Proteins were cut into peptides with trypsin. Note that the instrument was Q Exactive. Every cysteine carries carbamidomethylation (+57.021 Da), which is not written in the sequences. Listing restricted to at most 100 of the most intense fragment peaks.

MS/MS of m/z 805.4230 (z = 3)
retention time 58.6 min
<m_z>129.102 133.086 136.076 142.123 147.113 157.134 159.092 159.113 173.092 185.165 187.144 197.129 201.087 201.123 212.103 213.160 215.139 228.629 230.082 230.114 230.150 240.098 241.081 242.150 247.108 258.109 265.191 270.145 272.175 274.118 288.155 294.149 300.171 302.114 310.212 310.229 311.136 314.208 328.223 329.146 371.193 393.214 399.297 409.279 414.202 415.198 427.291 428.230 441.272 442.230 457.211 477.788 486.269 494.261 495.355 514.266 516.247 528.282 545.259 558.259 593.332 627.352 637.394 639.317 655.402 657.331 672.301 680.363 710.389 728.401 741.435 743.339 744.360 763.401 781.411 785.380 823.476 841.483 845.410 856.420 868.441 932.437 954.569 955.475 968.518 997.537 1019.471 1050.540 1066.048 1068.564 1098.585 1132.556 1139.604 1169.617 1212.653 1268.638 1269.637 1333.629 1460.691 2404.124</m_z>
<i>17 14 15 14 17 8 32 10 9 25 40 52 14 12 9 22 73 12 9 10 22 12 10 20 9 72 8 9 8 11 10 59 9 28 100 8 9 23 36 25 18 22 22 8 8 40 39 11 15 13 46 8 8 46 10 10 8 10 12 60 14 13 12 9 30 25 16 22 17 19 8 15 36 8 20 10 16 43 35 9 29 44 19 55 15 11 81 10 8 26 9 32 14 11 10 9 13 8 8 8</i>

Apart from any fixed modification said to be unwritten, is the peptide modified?
Yes, the following: oxidation on M20.

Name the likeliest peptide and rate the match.
ITLVLDWLQEALSSTSVTYM(+15.99)K (99%)

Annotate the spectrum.
129.102 is y1-H2O, 136.076 is Imm-Y, 147.113 is y1, 159.092 is Imm-W, 173.092 is int(EA-CO), 185.165 is int(LV-CO), 187.144 is a2, 197.129 is b2-H2O, 201.087 is int(EA), 201.123 is int(LS), 213.160 is int(LV), 215.139 is b2, 230.114 is int(QE-CO), 230.150 is y2-CH4SO, 240.098 is int(QE-H2O), 242.150 is int(LQ), 258.109 is int(QE), 270.145 is int(LSS-H2O), 272.175 is int(WL-CO), 274.118 is int(DW-CO), 288.155 is int(LSS), 294.149 is y2, 300.171 is int(WL), 302.114 is int(DW), 310.212 is b3-H2O, 311.136 is int(QEA-H2O), 314.208 is int(TLV), 328.223 is b3, 329.146 is int(QEA), 371.193 is int(LQE), 393.214 is y3-CH4SO, 399.297 is a4, 409.279 is b4-H2O, 414.202 is y7-H2O++, 415.198 is int(LDW), 427.291 is b4, 428.230 is int(WLQ), 441.272 is int(LVLD), 442.230 is int(LQEA), 457.211 is y3, 494.261 is y4-CH4SO, 514.266 is int(VLDW), 528.282 is int(LDWL), 558.259 is y4, 593.332 is y5-CH4SO, 637.394 is b6-H2O, 639.317 is y5-H2O, 655.402 is b6, 657.331 is y5, 680.363 is y6-CH4SO, 744.360 is y6, 781.411 is y7-CH4SO, 823.476 is b7-H2O, 841.483 is b7, 845.410 is y7, 868.441 is y8-CH4SO, 932.437 is y8, 954.569 is b8, 955.475 is y9-CH4SO, 1019.471 is y9, 1068.564 is y10-CH4SO, 1132.556 is y10, 1268.638 is y12-CH4SO, 1269.637 is y12-CH4SO 13C, 1460.691 is y13

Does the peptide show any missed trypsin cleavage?
Missed sites: 0.

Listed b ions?
b2, b3, b4, b6, b7 and b8.